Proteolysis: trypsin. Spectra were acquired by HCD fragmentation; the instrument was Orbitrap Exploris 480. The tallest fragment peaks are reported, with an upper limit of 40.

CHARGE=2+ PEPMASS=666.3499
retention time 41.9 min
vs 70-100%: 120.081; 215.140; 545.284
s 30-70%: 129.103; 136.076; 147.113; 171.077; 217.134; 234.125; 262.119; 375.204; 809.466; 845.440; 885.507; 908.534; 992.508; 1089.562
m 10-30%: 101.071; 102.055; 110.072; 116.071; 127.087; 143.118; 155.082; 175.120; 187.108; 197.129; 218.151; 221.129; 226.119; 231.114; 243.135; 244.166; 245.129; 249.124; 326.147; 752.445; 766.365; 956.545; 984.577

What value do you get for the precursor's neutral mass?
By the relation M = (m/z − 1.00728) × 2, M is 1330.685 Da.

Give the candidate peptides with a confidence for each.
ELPFEQLQEAK, probability 99%

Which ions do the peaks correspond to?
[(147.11, "y1"), (218.15, "y2"), (845.44, "y7"), (992.51, "y8"), (1089.56, "y9"), (545.28, "y9^2+"), (243.14, "b2"), (129.10, "y1-H2O"), (102.06, "a1"), (215.14, "a2"), (101.07, "imm. Q"), (120.08, "imm. F")]

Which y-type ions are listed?
y1, y2, y7, y8 and y9.

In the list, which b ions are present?
b2.